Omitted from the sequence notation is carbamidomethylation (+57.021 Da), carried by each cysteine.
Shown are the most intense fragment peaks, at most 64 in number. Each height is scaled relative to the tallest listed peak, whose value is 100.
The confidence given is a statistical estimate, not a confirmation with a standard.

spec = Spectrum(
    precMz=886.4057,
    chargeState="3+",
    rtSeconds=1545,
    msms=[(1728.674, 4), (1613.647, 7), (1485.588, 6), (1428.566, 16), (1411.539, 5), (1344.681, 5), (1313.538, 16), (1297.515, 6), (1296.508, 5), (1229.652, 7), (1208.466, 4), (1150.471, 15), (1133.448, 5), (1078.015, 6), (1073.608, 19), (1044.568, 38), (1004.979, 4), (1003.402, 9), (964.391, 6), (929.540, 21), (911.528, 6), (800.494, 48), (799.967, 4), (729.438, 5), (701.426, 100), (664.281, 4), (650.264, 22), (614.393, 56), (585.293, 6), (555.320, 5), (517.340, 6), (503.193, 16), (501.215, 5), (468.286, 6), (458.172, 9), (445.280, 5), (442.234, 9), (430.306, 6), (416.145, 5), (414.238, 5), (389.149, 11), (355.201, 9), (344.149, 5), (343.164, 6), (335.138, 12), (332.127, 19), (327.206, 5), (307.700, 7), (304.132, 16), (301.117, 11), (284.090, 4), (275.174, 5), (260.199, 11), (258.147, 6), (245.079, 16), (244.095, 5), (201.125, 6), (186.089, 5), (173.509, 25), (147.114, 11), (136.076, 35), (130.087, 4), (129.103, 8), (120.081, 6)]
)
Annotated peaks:
- imm. F, 120.081
- y1-H2O, 129.103
- y1-NH3, 130.087
- imm. Y, 136.076
- y1, 147.114
- GQ internal, 186.089
- QD internal, 244.095
- DE internal, 245.079
- SGL internal, 258.147
- y2, 260.199
- DGQ internal, 301.117
- a3, 304.132
- y6^2, 307.700
- b3, 332.127
- YGN internal, 335.138
- DEV internal, 344.149
- PSGL internal, 355.201
- b4, 389.149
- DGQD internal, 416.145
- y4, 430.306
- PSGLL internal, 468.286
- FDTH internal, 501.215
- b5, 503.193
- y5, 517.340
- y6, 614.393
- b6, 650.264
- y7, 701.426
- y8, 800.494
- y9-H2O, 911.528
- y9, 929.540
- b9, 1003.402
- y10, 1044.568
- y19^2, 1078.015
- b10-NH3, 1133.448
- b10, 1150.471
- y12, 1229.652
- b11-NH3, 1296.508
- b11-NH3 13C, 1297.515
- b11, 1313.538
- y13, 1344.681
- b12-NH3, 1411.539
- b12, 1428.566
- b13, 1485.588
- b14, 1613.647
- b15, 1728.674
Possible identities:
- [Gln->pyro-Glu]-QGYGNFDTHFYDGQDEVSPSGLLK | high
PTMs: cyclisation to pyroglutamate on the N-terminus; Theoretical neutral mass: 2656.1718 Da; Intensity explained: 83%; Backbone bonds with an ion: 18 of 23; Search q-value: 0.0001; Source protein: Alpha-ketoglutarate-dependent sulfonate dioxygenase (JLP1, Q12358); Residues: 35-58; Residues the ladder does not order: Q1-Y3, D7-H9, G21-L22

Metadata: Sample source (organism): Saccharomyces cerevisiae. Digestion of the proteins employed trypsin. MS/MS fragmentation: HCD.